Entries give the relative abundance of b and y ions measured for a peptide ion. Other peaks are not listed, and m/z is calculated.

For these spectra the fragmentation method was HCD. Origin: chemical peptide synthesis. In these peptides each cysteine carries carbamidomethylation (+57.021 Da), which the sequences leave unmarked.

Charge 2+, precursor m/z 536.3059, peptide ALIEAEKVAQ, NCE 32
147.076,"270" <y1>
185.128,"880" <b2>
218.114,"190" <y2>
298.213,"190" <b3>
317.182,"30" <y3>
427.255,"90" <b4>
444.245,"120" <y8++>
445.277,"250" <y4>
498.292,"30" <b5>
574.320,"250" <y5>
627.335,"80" <b6>
645.357,"940" <y6>
755.430,"20" <b7>
774.399,"1000" <y7>
854.498,"120" <b8>
887.483,"390" <y8>
925.535,"70" <b9>

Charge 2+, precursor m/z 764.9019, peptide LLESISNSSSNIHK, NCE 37
147.113,"140" <y1>
227.175,"1000" <b2>
284.172,"640" <y2>
356.218,"180" <b3>
397.256,"140" <y3>
443.250,"190" <b4>
511.299,"140" <y4>
598.331,"110" <y5>
685.363,"150" <y6>
772.395,"270" <y7>
886.438,"280" <y8>
973.470,"1000" <y9>
1086.554,"210" <y10>
1173.586,"310" <y11>
1302.628,"220" <y12>

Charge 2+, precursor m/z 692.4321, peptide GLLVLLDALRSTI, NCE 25
132.102,"140" <y1>
171.113,"90" <b2>
284.197,"730" <b3>
383.265,"650" <b4>
476.283,"90" <y4>
496.349,"430" <b5>
589.367,"230" <y5>
607.379,"70" <y11++>
609.433,"200" <b6>
626.885,"80" <b12++>
660.404,"100" <y6>
775.431,"1000" <y7>
795.497,"60" <b8>
888.515,"800" <y8>
1001.599,"640" <y9>
1064.683,"60" <b10>
1100.667,"190" <y10>

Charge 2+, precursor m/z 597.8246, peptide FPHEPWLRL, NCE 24
245.128,"30" <b2>
382.187,"30" <b3>
475.764,"1000" <y7++>
511.230,"50" <b4>
524.290,"140" <y8++>
532.277,"20" <b8++>
684.419,"220" <y5>
813.462,"60" <y6>
950.521,"70" <y7>

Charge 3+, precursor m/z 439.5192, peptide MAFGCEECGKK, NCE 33
147.113,"240" <y1>
203.085,"260" <b2>
246.634,"20" <y4++>
275.208,"60" <y2>
332.229,"200" <y3>
350.153,"30" <b3>
407.175,"20" <b4>
455.691,"320" <y7++>
484.202,"600" <y8++>
492.260,"390" <y4>
557.736,"560" <y9++>
593.255,"190" <y10++>
621.302,"350" <y5>
750.345,"440" <y6>
910.376,"260" <y7>
967.397,"1000" <y8>
1114.466,"30" <y9>

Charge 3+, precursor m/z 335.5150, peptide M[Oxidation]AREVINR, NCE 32
175.119,"450" <y1>
201.627,"20" <y3++>
289.162,"1000" <y2>
375.181,"40" <b3>
393.733,"120" <y6++>
402.246,"900" <y3>
429.251,"390" <y7++>
501.314,"190" <y4>
504.223,"120" <b4>
603.292,"70" <b5>
630.357,"200" <y5>

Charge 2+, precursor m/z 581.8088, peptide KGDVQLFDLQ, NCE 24
147.076,"1000" <y1>
260.160,"240" <y2>
301.151,"10" <b3>
375.187,"100" <y3>
394.719,"20" <b7++>
400.219,"70" <b4>
452.232,"100" <b8++>
508.774,"40" <b9++>
522.256,"120" <y4>
528.278,"100" <b5>
635.340,"50" <y5>
641.362,"240" <b6>
763.398,"20" <y6>
788.430,"220" <b7>
903.457,"460" <b8>
1016.541,"740" <b9>